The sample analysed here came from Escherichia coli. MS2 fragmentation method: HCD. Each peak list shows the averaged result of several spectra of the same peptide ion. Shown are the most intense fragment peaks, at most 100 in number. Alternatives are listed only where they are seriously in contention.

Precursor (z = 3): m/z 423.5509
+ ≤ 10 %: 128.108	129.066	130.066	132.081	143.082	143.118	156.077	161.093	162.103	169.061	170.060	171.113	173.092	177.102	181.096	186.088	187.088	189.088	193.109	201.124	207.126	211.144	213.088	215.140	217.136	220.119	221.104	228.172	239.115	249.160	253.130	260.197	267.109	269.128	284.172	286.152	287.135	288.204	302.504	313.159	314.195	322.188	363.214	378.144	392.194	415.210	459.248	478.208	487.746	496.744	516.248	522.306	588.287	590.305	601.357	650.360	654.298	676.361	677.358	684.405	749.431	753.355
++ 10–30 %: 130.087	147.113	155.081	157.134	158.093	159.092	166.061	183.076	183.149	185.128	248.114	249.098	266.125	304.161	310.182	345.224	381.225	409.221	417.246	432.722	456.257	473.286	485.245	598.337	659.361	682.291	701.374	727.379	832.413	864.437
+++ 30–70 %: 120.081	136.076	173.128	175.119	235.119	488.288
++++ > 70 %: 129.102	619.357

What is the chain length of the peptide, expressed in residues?
12 residues.

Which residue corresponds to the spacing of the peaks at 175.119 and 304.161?
Taking the difference yields 129.042, in agreement with glutamate (E), residue mass 129.043.

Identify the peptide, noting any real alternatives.
GAHPDFGVALER
Estimated probability: 99%
Alternatives: none in contention

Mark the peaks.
{"immonium F": 120.081, "b2": 129.066, "y1-NH3": 158.093, "y1": 175.119, "b3-H2O": 248.114, "b3": 266.125, "y2-H2O": 286.152, "y2-NH3": 287.135, "y2": 304.161, "y3": 417.246, "b5": 478.208, "y4": 488.288, "internal PDFGV": 516.248, "a7": 654.298, "b7": 682.291}

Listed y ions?
y1, y2, y3 and y4.

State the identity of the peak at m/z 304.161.
Peak m/z 304.161 -> y2: the last 2 residues (ER), charge 1+.

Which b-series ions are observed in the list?
b2, b3, b5 and b7.